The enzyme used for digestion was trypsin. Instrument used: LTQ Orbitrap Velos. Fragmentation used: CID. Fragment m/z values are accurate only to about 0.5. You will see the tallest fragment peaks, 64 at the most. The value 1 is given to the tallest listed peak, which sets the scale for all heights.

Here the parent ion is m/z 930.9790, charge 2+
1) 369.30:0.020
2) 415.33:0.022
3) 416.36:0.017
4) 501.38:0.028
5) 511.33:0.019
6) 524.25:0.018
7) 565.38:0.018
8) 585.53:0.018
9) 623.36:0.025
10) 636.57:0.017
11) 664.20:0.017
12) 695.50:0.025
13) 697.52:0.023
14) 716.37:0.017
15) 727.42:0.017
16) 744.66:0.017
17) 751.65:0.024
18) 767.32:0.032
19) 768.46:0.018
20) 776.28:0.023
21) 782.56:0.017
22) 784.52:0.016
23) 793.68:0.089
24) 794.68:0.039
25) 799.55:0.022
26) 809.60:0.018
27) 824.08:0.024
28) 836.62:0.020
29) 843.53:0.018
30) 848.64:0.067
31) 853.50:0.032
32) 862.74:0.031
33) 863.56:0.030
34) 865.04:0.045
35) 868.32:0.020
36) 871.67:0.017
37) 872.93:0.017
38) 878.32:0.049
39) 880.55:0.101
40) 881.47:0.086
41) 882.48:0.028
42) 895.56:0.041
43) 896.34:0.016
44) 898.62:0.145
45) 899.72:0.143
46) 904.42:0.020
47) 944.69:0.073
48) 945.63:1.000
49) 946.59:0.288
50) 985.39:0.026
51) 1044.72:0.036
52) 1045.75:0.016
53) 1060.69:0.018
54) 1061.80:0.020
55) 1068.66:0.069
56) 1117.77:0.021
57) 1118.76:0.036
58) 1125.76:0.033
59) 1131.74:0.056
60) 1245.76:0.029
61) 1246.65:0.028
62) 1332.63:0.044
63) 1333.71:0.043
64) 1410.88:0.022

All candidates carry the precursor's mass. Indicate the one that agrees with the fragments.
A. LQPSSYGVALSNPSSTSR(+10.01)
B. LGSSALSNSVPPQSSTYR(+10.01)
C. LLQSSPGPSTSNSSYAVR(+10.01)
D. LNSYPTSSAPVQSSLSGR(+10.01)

LGSSALSNSVPPQSSTYR(+10.01), choice B.

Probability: 99%
Annotated peaks: y8 = 945.63 | y8 M+1 = 946.59 | b10-H2O = 898.62 | y15-H2O++ = 793.68 | y7 = 848.64 | y10 = 1131.74 | y9 = 1044.72 | y11 = 1245.76 | a6 = 501.38 | y11 M+1 = 1246.65 | y6 = 751.65 | b9-H2O = 799.55 | y9 M+1 = 1045.75